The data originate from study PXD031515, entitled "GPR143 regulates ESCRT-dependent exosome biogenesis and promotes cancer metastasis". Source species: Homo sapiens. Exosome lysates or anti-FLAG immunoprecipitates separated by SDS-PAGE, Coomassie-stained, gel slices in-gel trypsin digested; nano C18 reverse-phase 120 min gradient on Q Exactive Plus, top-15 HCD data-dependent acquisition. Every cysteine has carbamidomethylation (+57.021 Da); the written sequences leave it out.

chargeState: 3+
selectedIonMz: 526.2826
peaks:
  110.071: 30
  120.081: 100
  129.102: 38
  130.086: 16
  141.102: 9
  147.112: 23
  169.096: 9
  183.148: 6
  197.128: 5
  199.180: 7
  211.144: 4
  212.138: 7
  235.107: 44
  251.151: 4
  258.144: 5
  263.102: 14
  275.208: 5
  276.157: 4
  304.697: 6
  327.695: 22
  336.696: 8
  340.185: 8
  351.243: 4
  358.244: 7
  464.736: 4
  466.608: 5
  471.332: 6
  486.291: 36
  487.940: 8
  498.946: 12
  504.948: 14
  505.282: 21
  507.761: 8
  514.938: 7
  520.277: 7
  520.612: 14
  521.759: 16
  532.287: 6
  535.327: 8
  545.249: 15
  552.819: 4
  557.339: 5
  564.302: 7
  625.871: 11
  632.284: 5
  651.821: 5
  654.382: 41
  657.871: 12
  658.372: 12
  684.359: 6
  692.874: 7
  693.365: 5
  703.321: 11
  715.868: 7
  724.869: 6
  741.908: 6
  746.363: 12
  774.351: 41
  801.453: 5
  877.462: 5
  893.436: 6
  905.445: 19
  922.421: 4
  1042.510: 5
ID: no peptide assigned